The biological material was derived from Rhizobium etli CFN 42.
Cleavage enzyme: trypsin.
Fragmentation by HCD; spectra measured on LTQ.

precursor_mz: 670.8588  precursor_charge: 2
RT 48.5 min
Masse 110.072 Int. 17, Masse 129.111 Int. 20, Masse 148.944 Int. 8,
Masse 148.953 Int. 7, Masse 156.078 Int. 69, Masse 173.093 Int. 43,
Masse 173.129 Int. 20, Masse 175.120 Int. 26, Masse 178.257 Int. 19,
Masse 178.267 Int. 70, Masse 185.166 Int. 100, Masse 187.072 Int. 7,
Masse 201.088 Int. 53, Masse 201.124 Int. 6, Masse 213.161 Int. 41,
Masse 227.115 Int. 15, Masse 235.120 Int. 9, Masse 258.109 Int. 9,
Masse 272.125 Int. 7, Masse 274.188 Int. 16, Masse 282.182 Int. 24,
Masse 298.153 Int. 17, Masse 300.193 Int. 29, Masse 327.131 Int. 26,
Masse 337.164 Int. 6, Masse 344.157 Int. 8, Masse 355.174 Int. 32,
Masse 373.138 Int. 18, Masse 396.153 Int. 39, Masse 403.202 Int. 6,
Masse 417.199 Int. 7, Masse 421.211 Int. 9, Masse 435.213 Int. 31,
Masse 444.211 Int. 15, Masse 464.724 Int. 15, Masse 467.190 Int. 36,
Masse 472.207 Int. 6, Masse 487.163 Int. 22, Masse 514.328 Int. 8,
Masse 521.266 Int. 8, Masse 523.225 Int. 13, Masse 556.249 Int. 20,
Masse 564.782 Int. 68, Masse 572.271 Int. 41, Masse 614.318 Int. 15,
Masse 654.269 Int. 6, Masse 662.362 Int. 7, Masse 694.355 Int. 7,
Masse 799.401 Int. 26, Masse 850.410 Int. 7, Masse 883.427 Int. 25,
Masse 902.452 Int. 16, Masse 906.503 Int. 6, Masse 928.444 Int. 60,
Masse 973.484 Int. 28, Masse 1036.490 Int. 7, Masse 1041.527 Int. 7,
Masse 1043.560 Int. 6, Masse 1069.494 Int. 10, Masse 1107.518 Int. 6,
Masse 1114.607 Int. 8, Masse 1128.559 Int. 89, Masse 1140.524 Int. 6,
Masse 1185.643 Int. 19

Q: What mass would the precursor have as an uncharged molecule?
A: M = (m/z − 1.00728) × 2 = 1339.703 Da.

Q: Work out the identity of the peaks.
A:
| m/z | ion |
|---|---|
| 156.078 | y1 |
| 227.115 | y2 |
| 298.153 | y3 |
| 435.213 | y4 |
| 572.271 | y5 |
| 799.401 | y7 |
| 928.444 | y8 |
| 464.724 | y8^2 |
| 1041.527 | y9 |
| 521.266 | y9^2 |
| 1128.559 | y10 |
| 564.782 | y10^2 |
| 614.318 | y11^2 |
| 213.161 | b2 |
| 300.193 | b3 |
| 906.503 | b8 |
| 1043.560 | b9 |
| 1114.607 | b10 |
| 1185.643 | b11 |
| 417.199 | y4-H2O |
| 282.182 | b3-H2O |
| 185.166 | a2 |
| 173.129 | internal SI-CO |
| 201.124 | internal SI |
| 444.211 | internal SIEN |
| 110.072 | Imm-H |

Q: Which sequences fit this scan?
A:
  LVSIENIHHAAH | confident

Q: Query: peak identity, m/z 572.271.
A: Ion: y5. m/z: 572.271. Corresponds to the last 5 residues (HHAAH), charge 1+.

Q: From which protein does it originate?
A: Probable transcriptional regulator protein, TetR family (RHE_PC00210, Q2K1Q5), residues 112 to 123.

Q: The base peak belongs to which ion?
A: Identity of m/z 185.166: a2 - the first 2 residues (LV), charge 1+, minus CO.